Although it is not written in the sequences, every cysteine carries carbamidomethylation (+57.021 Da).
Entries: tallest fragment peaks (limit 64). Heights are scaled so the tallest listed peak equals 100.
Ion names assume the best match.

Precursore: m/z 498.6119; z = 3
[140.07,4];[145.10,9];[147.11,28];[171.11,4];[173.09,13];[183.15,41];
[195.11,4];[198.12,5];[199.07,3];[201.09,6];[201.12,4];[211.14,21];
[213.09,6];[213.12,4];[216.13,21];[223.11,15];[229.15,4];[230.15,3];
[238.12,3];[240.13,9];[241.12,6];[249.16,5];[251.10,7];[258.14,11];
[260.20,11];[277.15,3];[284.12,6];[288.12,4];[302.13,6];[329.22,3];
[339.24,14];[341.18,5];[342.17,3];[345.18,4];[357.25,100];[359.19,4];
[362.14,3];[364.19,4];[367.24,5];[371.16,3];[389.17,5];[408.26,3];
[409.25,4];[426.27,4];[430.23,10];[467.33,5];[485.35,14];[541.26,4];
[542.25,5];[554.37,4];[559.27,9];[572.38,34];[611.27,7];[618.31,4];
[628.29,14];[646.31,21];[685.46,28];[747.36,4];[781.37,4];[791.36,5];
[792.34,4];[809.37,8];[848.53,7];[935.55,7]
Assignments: 145.10 [int. TA-CO], 147.11 [y1], 173.09 [int. TA], 183.15 [int. PI-CO], 198.12 [int. SK-H2O], 201.09 [int. AE], 201.12 [int. LS], 211.14 [int. PI], 216.13 [int. SK], 223.11 [int. SY-CO], 230.15 [a2], 240.13 [b2-H2O], 241.12 [b2-NH3], 249.16 [int. YL-CO], 251.10 [int. SY], 258.14 [b2], 260.20 [y2], 277.15 [int. YL], 284.12 [int. ETA-H2O], 288.12 [int. AES], 302.13 [int. ETA], 329.22 [int. LSK], 339.24 [y3-H2O], 341.18 [b3-H2O], 342.17 [b3-NH3], 357.25 [y3], 359.19 [b3], 364.19 [int. SYL], 389.17 [int. TAES], 426.27 [int. LSKP], 430.23 [b4], 467.33 [y4-H2O], 485.35 [y4], 541.26 [b5-H2O], 542.25 [b5-NH3], 554.37 [y5-H2O], 559.27 [b5], 572.38 [y5], 618.31 [a6], 628.29 [b6-H2O], 646.31 [b6], 685.46 [y6], 781.37 [a7], 791.36 [b7-H2O], 792.34 [b7-NH3], 809.37 [b7], 848.53 [y7], 935.55 [y8]
Sequence: KETAESYLSKPIK
Certainty: high, 99%
Runners-up: nothing close
Modifications: none; Formula: C67H112N16O22; Calculated mass: 1492.8137 Da; Bonds covered: 11 of 12; Organism: Madurella mycetomatis; Neutral mass: 1492.814 Da; Specificity: one end was not made by the enzyme; Order not fixed by the main ion series: K1-E2

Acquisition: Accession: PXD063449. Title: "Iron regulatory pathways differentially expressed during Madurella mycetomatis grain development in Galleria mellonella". The sample under study is from Madurella mycetomatis. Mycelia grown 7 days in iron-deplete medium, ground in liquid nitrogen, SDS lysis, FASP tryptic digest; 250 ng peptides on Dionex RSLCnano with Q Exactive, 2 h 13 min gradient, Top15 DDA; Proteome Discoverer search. Experimental condition: strain: MM55; material: mycelia; treatment: iron limitation; time: 7 days; medium: iron-deplete yeast nitrogen base with glucose and glutamine, pH 6.5; extract: SDS lysate, FASP tryptic digest. The peptides result from digestion with trypsin. Data were collected with HCD fragmentation on Q Exactive.